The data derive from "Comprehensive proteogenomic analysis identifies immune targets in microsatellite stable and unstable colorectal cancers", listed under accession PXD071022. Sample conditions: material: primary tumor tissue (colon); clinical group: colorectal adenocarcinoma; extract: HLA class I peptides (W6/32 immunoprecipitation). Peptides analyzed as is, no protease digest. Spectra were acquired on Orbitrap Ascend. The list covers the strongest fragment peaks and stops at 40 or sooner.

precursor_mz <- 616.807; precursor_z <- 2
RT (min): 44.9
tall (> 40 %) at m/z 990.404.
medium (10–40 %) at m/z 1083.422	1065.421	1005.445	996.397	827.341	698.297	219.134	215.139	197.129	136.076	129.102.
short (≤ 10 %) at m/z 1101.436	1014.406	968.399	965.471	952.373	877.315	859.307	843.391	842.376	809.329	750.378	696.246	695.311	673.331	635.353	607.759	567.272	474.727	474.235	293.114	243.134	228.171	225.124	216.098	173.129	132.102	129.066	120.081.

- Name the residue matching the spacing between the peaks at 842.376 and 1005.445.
  The residue mass of tyrosine (Y) is 163.063, which matches the gap of 163.069.

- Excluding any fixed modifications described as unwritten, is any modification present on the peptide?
  None to report.

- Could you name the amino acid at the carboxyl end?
  Tyrosine, Y.

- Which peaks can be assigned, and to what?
  695.31  y5
842.38  y6 +F
1005.45  y7 +Y
567.27  y8++ +K
228.17  b2 +VK
120.08  immonium F
136.08  immonium Y

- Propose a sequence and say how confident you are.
  VKYFNNERY
Confidence: almost certain, 99%

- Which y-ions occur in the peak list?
  y5, y6, y7 and y8.